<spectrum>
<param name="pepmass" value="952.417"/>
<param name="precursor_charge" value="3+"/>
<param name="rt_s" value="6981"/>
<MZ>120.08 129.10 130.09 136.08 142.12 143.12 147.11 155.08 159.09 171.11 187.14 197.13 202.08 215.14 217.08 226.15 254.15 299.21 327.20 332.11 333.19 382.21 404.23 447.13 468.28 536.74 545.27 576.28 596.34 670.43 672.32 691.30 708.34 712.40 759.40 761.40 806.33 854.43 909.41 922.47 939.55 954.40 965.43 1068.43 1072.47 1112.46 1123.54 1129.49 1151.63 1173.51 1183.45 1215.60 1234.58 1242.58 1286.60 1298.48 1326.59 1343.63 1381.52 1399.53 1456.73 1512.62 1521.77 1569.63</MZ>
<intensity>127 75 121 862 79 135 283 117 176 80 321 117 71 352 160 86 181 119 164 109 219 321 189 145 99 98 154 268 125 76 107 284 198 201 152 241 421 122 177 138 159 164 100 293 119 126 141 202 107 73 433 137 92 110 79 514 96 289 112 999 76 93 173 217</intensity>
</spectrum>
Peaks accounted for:
147.11	y(1) +K
333.19	y(2) +W
404.23	y(3) +A
576.28	y(5) +GD
691.30	y(6) +D
806.33	y(7) +D
1068.43	y(9) +DF
1183.45	y(10) +D
1298.48	y(11) +D
1399.53	y(12) +T
1512.62	y(13) +I
1569.63	y(14) +G
215.14	b(2) +IT
468.28	b(5) +PGV
596.34	b(6) +Q
759.40	b(7) +Y
922.47	b(8) +Y
1123.54	b(10) +SN
1286.60	b(11) +Y
1343.63	b(12) +G
129.10	y(1)-18
130.09	y(1)-17
1381.52	y(12)-18
197.13	b(2)-18
1326.59	b(12)-17
187.14	a(2)
143.12	int(GI-28)
155.08	int(PG)
171.11	int(GI)
202.08	int(SN)
217.08	int(TD)
254.15	int(PGV)
332.11	int(TDD)
382.21	int(PGVQ)
447.13	int(TDDD)
545.27	int(PGVQY)
708.34	int(PGVQYY)
120.08	imm(F)
136.08	imm(Y)
159.09	imm(W)
Possible identities:
#1 ITPGVQYYSNYGITDDDFDDGDAWK	near certain
Modifications: none
Formula: C128H175N29O46
Share of listed intensity explained: 75%
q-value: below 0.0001
Organism: Rhizobium johnstonii
Precursor neutral mass: 2854.229 Da
Residues the ladder does not order: I1-T2, P3-V5, S9-N10, D17-F18, G21-D22
Likely interfering peptide: VPWPGDTPDPTAPLAELK (2+), giving y(9) 939.55, b(9) 965.43, y(11) 1151.63, y(15) 1521.77

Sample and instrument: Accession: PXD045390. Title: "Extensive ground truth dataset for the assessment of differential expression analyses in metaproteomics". Proteins were digested with trypsin. Acquisition: HCD on Orbitrap Exploris 480.